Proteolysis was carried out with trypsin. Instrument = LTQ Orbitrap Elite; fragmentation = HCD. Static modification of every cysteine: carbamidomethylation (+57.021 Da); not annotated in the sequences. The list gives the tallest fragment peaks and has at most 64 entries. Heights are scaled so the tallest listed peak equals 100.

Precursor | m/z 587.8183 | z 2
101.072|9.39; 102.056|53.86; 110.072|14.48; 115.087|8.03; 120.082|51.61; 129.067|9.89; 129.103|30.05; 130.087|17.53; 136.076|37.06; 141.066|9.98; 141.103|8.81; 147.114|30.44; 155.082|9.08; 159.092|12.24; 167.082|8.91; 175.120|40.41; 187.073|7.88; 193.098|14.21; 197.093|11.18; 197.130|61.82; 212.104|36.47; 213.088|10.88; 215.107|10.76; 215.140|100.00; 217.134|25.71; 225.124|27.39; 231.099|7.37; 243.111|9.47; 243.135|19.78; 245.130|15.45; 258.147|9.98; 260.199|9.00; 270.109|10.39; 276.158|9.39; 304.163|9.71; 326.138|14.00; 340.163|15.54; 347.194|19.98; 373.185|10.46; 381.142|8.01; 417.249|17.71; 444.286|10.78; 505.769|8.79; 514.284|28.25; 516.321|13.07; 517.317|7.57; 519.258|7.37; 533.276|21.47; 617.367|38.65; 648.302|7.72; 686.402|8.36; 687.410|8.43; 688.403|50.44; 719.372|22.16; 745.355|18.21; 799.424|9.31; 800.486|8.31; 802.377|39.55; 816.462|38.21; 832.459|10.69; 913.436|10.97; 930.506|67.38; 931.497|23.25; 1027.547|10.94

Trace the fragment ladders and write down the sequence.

The precursor is at m/z 587.8183, its charge is 2+, and its neutral mass is 1173.622 Da.

y ladder, read from the C-terminal end, beginning with water plus a proton (19.018):
y1 175.120: +156.102 = R
y2 304.163: +129.043 = E
y3 417.249: +113.086 = L/I
y4 516.321: +99.072 = V
y5 617.367: +101.046 = T
y6 688.403: +71.036 = A
y7 816.462: +128.059 = Q
y8 930.506: +114.044 = N
From the final y ion to the whole peptide (MH+): 244.12 = a gap consistent with F + P, or L/I + M

Partial sequence: {244.12}NQATVLER. Any L could be I.

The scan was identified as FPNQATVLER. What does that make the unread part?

Gap 244.12 -> FP (244.121)
The whole peptide comes to 1173.614 Da, against 1173.622 measured.

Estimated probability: 99%
Ions assigned:
  175.120 y1
  304.163 y2
  417.249 y3
  516.321 y4
  617.367 y5
  688.403 y6
  816.462 y7
  930.506 y8
  514.284 y9++
  245.130 b2
  505.769 y9-NH3++
  217.134 a2
  340.163 PNQ internal
  101.072 immonium Q
  102.056 immonium E
  120.082 immonium F
Probable second peptide in the scan: ELEGPDWAEK (2+, m/z 587.28): y1 147.114, b2 243.135, y2 276.158, y3 347.194, y4 533.276, y5 648.302, y6 745.355, y7 802.377